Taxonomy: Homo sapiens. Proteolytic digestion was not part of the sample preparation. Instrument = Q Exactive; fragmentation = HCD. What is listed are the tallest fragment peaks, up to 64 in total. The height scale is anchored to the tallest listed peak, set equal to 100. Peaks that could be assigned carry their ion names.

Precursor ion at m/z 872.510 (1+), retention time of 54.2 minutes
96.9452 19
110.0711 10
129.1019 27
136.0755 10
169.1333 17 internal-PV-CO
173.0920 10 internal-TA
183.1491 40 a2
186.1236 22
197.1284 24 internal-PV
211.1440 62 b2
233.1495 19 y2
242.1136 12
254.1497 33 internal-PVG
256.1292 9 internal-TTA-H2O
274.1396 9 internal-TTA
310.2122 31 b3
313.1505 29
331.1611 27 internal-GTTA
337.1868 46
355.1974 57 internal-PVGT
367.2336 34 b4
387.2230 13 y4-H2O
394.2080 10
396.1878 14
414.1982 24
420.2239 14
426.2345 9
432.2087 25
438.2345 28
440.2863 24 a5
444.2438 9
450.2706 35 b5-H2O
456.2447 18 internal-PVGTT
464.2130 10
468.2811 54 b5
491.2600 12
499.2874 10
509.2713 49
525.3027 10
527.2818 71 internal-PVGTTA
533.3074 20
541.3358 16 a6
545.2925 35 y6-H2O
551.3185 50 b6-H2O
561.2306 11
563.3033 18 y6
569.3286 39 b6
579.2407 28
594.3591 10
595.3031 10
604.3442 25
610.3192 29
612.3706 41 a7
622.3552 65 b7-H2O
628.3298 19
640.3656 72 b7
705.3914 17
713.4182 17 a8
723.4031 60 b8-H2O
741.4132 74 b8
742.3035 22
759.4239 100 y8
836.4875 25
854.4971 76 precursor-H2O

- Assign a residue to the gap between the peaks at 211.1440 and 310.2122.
  The spacing of 99.0682 matches valine (V), whose residue mass is 99.0684.

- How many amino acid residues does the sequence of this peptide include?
  A total of 9 residues.

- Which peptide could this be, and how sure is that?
  LPVGTTATL - 0.99

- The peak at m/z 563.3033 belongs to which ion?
  m/z 563.3033 is due to y6, that is, the last 6 residues (GTTATL), charge 1+.

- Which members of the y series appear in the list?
  y2, y6 and y8.

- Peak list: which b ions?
  b2, b3, b4, b5, b6, b7 and b8.

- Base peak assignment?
  At m/z 759.4239 the ion is y8, which denotes the last 8 residues (PVGTTATL), charge 1+.